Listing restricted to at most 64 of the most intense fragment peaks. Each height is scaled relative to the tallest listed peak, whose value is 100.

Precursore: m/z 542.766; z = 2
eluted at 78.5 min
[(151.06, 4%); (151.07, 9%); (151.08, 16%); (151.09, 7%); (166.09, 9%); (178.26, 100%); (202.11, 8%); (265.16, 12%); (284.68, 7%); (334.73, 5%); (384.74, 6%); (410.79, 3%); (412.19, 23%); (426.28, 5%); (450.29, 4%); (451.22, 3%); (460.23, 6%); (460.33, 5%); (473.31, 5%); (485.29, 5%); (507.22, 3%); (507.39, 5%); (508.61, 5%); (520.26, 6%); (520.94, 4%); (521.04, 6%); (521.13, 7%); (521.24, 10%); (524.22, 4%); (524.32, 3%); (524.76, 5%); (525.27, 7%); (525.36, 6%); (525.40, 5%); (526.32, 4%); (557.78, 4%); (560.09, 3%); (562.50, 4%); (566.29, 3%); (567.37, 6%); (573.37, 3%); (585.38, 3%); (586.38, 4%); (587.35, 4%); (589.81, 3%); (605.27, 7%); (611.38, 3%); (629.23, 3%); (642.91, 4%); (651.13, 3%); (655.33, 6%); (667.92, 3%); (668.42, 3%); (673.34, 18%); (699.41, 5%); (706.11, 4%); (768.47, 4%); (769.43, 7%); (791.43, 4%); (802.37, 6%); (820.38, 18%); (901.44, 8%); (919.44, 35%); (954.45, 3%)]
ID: ELTDTIM(ox)VF
Estimated probability: 0.99
Modified residues: oxidation on M7
Chemical formula: C48H77N9O17S
Theoretical neutral mass: 1083.5158 Da
Matched intensity: 28%
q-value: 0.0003
From protein: FACT complex subunit SPT16 (SUPT16H, Q9Y5B9)
Residues whose order the peaks leave open: E1-T5
Ion assignments:
| m/z | ion |
|---|---|
| 166.09 | y1 |
| 265.16 | y2 |
| 412.19 | y3 |
| 525.27 | y4 |
| 673.34 | b6 |
| 820.38 | b7 |
| 919.44 | b8 |
| 655.33 | b6-H2O |
| 802.37 | b7-H2O |
| 901.44 | b8-H2O |

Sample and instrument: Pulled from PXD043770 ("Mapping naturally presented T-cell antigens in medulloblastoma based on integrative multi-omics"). Taxon: Homo sapiens. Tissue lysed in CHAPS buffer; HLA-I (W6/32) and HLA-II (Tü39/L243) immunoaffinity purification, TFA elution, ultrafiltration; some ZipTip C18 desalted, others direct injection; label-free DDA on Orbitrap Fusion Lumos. The sample: material: brain tumor tissue; clinical group: medulloblastoma; extract: HLA class I immunoprecipitation (W6/32). Protease: none. Spectra were recorded on Orbitrap Fusion Lumos using CID fragmentation.